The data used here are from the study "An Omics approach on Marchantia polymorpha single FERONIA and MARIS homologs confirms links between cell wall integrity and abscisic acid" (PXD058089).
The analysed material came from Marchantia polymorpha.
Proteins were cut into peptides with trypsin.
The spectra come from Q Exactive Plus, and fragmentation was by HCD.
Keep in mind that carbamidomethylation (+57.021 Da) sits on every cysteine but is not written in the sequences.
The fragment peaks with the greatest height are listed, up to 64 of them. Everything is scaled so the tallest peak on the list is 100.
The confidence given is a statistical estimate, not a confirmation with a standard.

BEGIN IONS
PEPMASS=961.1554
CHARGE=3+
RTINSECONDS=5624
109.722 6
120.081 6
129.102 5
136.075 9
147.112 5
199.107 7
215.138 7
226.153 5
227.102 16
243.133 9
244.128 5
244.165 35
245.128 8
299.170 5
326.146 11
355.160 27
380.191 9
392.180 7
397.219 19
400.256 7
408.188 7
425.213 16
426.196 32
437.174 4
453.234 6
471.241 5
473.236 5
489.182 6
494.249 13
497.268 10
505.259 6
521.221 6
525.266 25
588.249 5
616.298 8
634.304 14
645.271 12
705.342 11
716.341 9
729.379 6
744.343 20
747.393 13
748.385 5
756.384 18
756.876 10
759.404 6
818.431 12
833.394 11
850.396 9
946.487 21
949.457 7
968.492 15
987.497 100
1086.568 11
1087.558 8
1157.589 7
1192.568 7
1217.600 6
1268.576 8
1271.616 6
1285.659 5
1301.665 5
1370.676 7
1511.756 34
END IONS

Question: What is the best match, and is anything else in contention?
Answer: ELIDYLAQPGNGVPEQAVPMMEVGVPK (confidence 0.99)

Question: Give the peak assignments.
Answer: 987.497 y9 | 244.165 y2 | 1511.756 y14 | 426.196 internal PEQA | 355.160 internal PEQ | 525.266 internal PEQAV | 946.487 b8 | 756.384 y14^2 | 227.102 internal PE | 425.213 internal PGNGV | 968.492 y19^2 | 634.304 b5 | 747.393 b6 | 494.249 y9^2 | 818.431 b7 | 645.271 internal PMMEVG | 326.146 internal PGNG | 1086.568 y10 | 243.133 b2 | 136.075 imm(Y) | 616.298 b5-H2O | 392.180 internal IDY | 1157.589 y11 | 215.138 a2 | 199.107 internal PE-CO | 1370.676 b13 | 400.256 y4 | 1271.616 b12 | 729.379 b6-H2O | 489.182 internal PMME | 453.234 b4-H2O | 759.404 y7 | 129.102 y1-H2O | 147.112 y1 | 1285.659 y12 | 471.241 b4 | 299.170 internal QAV | 588.249 internal PMMEV | 226.153 y2-H2O

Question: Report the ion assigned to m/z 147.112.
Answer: m/z 147.112 is identified as y1, representing the last residue (K), charge 1+.